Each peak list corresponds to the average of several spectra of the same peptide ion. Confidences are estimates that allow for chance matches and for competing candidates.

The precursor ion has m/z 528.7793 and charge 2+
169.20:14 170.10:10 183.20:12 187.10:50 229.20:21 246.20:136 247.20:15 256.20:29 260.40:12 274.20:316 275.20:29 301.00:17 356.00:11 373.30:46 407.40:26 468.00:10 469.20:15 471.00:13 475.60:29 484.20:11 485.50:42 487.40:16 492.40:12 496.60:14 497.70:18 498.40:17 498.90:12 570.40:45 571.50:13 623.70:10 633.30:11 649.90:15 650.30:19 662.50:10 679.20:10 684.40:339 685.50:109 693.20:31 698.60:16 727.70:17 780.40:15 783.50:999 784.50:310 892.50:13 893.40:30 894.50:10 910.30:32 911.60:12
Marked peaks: 407.40 (y3 +FLK), 570.40 (y4 +Y), 684.40 (y5 +N), 783.50 (y6 +V), 485.50 (y7++ +W), 274.20 (b2 +SW), 373.30 (b3 +V), 256.20 (b2-H2O), 893.40 (b7-NH3), 246.20 (a2), 571.50 (y4 isotope), 685.50 (y5 isotope), 784.50 (y6 isotope), 894.50 (b7-NH3 isotope)
Proposed sequence: SWVNYFLK - almost certain, 99%
Mods: none
Formula: C53H73N11O12
Calculated mass: 1055.5440 Da
Matched intensity: 81%
Bonds covered: 5 of 7
Protein match: Cytochrome c oxidase subunit 6B-like protein new16 (new16, G2TRP6)
Residues: 59-66
Stretches of unproven order: F6-K8

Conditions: Biological source: Schizosaccharomyces pombe. Precursor fragmentation: CID. Fragment masses are of low resolution, good to about 0.5 m/z.